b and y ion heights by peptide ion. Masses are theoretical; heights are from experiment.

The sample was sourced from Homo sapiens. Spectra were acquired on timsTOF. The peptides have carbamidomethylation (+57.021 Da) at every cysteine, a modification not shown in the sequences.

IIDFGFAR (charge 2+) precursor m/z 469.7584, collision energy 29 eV
```
342.202;54 (b3)
393.224;70 (y3)
450.246;39 (y4)
597.314;97 (y5)
712.341;93 (y6)
825.425;100 (y7)
```

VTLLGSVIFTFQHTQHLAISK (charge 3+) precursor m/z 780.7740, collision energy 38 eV
```
347.229;48 (y3)
427.292;100 (b4)
484.313;72 (b5)
531.350;36 (y5)
571.345;76 (b6)
655.354;74 (y11²⁺)
779.412;58 (y13²⁺)
835.954;69 (y14²⁺)
836.956;22 (b15²⁺)
885.489;45 (y15²⁺)
897.515;34 (y8)
957.515;66 (y17²⁺)
1014.057;32 (y18²⁺)
1070.599;73 (y19²⁺)
```

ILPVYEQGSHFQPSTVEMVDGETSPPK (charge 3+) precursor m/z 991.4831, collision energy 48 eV
```
341.218;65 (y3)
529.298;90 (y5)
715.362;36 (y7)
787.374;64 (y15²⁺)
830.389;55 (y8)
929.457;27 (y9)
987.515;23 (b9)
993.467;100 (y18²⁺)
1060.498;10 (y10)
1065.494;50 (y20²⁺)
1129.523;42 (y21²⁺)
1189.541;26 (y11)
1275.576;92 (y23²⁺)
1288.609;21 (y12)
1325.110;87 (y24²⁺)
1373.637;46 (y25²⁺)
1399.700;17 (b12)
1476.689;17 (y14)
```

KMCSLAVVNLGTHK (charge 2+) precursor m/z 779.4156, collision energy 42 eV
```
284.172;100 (y2)
420.173;78 (b3)
442.241;70 (y4)
507.205;57 (b4)
555.325;62 (y5)
620.289;81 (b5)
669.368;69 (y6)
691.327;82 (b6)
768.436;81 (y7)
790.395;65 (b7)
867.505;33 (y8)
889.463;78 (b8)
938.542;42 (y9)
1051.626;38 (y10)
1138.658;60 (y11)
1274.660;41 (b12)
1298.688;8 (y12)
1429.729;17 (y13)
```

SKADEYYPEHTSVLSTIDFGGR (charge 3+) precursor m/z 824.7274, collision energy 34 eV
```
402.198;32 (b4)
436.230;69 (y4)
551.257;70 (y5)
694.304;72 (b6)
704.804;73 (b12²⁺)
754.339;49 (b13²⁺)
759.881;73 (y14²⁺)
765.389;73 (y7)
810.881;61 (b14²⁺)
852.421;100 (y8)
857.368;50 (b7)
965.505;21 (y9)
1064.573;59 (y10)
1129.024;67 (y20²⁺)
1151.605;26 (y11)
1220.522;62 (b10)
1252.653;73 (y12)
```

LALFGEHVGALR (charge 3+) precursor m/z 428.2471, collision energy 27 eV
```
298.213;59 (b3)
326.698;100 (y6²⁺)
391.219;29 (y7²⁺)
416.262;73 (y4)
493.264;78 (y9²⁺)
515.330;80 (y5)
554.811;95 (b11²⁺)
652.389;41 (y6)
781.432;25 (y7)
838.453;34 (y8)
985.521;48 (y9)
```

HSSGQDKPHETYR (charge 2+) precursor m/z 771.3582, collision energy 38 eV
```
439.230;81 (y3)
568.273;46 (y4)
612.237;100 (b6)
740.332;58 (b7)
802.384;56 (y6)
837.385;54 (b8)
930.479;43 (y7)
974.444;65 (b9)
1045.506;71 (y8)
1204.534;32 (b11)
1317.618;50 (y11)
1404.650;60 (y12)
```